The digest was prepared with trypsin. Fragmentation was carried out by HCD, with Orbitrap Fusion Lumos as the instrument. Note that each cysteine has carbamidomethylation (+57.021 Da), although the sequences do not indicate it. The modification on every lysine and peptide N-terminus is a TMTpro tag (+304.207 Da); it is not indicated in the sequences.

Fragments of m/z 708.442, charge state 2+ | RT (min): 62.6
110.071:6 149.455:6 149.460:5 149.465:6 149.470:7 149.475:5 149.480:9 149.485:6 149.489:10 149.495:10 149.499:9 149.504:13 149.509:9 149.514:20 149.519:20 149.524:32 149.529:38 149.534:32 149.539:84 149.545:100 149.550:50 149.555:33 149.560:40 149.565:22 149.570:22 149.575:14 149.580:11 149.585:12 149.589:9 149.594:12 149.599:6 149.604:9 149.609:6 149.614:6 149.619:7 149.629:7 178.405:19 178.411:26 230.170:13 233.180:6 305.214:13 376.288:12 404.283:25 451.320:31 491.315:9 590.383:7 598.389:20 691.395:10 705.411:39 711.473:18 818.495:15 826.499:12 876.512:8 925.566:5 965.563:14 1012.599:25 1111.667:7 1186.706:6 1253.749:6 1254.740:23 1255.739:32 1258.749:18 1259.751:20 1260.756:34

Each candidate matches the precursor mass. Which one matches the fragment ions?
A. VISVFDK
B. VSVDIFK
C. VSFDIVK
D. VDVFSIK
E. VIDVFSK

The peptide is VSVDIFK (B).

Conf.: almost certain
Matched peaks:
b4 705.411
y1 451.320
y6 1012.599
b1 404.283
y2 598.389
y3 711.473
b5 818.495
b6 965.563
tag ion 305.214
y4 826.499
a1 376.288
b2 491.315
b3 590.383
y5 925.566